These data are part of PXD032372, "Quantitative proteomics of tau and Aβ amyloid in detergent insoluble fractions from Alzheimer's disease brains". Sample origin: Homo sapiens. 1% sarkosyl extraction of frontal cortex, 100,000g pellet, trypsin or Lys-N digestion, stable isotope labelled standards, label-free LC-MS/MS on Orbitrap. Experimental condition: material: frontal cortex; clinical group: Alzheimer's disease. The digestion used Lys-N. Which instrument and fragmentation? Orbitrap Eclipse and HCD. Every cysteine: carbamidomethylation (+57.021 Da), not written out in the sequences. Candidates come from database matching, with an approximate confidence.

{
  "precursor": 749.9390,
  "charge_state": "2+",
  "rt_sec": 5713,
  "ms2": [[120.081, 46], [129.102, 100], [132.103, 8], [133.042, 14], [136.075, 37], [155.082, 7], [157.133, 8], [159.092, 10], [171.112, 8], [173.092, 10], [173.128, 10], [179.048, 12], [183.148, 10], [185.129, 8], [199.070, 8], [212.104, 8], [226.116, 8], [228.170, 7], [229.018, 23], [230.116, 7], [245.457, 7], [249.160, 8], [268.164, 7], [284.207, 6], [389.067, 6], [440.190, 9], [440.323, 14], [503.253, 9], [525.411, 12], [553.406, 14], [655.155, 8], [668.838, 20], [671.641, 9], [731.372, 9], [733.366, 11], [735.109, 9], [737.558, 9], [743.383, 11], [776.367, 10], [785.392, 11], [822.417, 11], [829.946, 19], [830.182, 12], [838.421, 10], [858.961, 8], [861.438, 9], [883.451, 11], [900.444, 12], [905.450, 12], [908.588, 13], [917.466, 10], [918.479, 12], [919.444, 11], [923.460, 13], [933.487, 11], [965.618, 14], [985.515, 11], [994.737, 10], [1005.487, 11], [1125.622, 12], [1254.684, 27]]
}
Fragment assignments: 132.103 -> y1+ +L, 228.170 -> b2+ +KV, 440.323 -> b4+ +LV, 553.406 -> b5+ +I, 908.588 -> b10+, 965.618 -> b11+ +G, 1254.684 -> b13+ +CE, 743.383 -> y7-H2O+, 525.411 -> a5+, 133.042 -> C(cam) immonium
Hits:
1. KVLVIGAGGLGCELL, probability 90%
Modified residues: only the fixed ones
Chemical formula: C67H119N17O19S
Precursor mass error: +3.0 ppm
Share of listed intensity explained: 17%
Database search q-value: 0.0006
Precursor neutral mass: 1497.863 Da
Stretches of unproven order: K1-V2, L3-V4, G6-L10, C12-E13